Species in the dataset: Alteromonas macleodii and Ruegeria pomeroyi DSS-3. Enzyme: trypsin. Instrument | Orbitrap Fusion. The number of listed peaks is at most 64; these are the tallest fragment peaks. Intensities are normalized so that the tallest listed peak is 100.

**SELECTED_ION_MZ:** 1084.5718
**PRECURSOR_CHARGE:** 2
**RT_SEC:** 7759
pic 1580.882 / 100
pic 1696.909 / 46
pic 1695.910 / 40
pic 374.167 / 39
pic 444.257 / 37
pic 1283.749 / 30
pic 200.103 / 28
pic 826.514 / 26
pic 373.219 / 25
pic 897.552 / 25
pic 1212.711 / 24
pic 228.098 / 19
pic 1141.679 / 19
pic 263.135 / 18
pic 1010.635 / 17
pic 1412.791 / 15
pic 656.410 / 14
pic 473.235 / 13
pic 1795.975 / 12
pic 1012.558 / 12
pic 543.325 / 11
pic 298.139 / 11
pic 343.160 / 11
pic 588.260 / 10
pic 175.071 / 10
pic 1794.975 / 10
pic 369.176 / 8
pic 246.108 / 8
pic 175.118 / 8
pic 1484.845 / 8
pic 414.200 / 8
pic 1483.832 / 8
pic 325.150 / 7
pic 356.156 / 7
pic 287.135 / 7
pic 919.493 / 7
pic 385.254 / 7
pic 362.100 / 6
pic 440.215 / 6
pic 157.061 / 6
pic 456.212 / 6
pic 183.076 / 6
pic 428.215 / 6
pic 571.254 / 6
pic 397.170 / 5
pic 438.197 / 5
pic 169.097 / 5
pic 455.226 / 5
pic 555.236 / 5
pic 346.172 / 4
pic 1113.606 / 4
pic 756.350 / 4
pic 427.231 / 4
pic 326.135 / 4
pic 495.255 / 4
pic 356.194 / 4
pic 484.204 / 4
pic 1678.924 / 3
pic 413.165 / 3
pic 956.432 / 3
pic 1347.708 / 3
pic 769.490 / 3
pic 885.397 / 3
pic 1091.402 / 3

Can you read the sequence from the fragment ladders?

Precursor m/z = 1084.5718, charge = 2+, neutral mass = 2167.129 Da.

We read the y series from the C-terminus, starting from water plus a proton (19.018):
y1 175.118: +156.100 = R
y3 373.219: +198.101 = tentatively P + T, order unknown
y4 444.257: +71.038 = A
y5 543.325: +99.068 = V
y6 656.410: +113.085 = L/I
y7 769.490: +113.080 = L/I
y8 826.514: +57.024 = G
y9 897.552: +71.038 = A
y10 1010.635: +113.083 = L/I
y11 1141.679: +131.044 = M
y12 1212.711: +71.032 = A
y13 1283.749: +71.038 = A
y14 1412.791: +129.042 = E
y15 1483.832: +71.041 = A
y16 1580.882: +97.050 = P
y17 1695.910: +115.028 = D
y18 1794.975: +99.065 = V
From the end of the y ladder to the whole peptide (MH+): 373.16 = unidentified residues

From the N-terminus, the b series, with one proton (1.007) as its origin:
b2 175.071: +174.064 = possibly S + S
b3 246.108: +71.037 = A
b4 374.167: +128.059 = Q
b5 473.235: +99.068 = V
b6 588.260: +115.025 = D
b8 756.350: +168.090 = tentatively A + P, order unknown
b9 885.397: +129.047 = E
b10 956.432: +71.035 = A

Partial sequence: [174.064]AQVDPAEAAMLAGLLVA[198.101]R. Any L could be I.

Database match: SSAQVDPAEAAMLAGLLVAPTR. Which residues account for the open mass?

SS weighs 174.064, for the gap of 174.064.
PT weighs 198.100, for the gap of 198.101.
The whole peptide comes to 2167.131 Da, against 2167.129 measured.

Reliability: 99%
Annotated peaks:
- b2-H2O, 157.061
- int(PA), 169.097
- b2, 175.071
- y1, 175.118
- int(AQ), 200.103
- b3-H2O, 228.098
- b3, 246.108
- int(SAQ), 287.135
- int(PAE), 298.139
- int(QVD), 343.160
- a4, 346.172
- b4-H2O, 356.156
- y3-NH3, 356.194
- int(PAEA), 369.176
- y3, 373.219
- b4, 374.167
- int(DPAE), 413.165
- int(AQVD), 414.200
- y4-NH3, 427.231
- int(QVDP), 440.215
- y4, 444.257
- b5-H2O, 455.226
- b5-NH3, 456.212
- b5, 473.235
- y5, 543.325
- int(PAEAAM), 571.254
- b6, 588.260
- y6, 656.410
- b8, 756.350
- y7, 769.490
- y8, 826.514
- b9, 885.397
- y9, 897.552
- b10, 956.432
- y10, 1010.635
- y11, 1141.679
- y12, 1212.711
- y13, 1283.749
- y14, 1412.791
- y15, 1483.832
- y15 M+1, 1484.845
- y16, 1580.882
- y17, 1695.910
- y17 M+1, 1696.909
- y18, 1794.975
- y18 M+1, 1795.975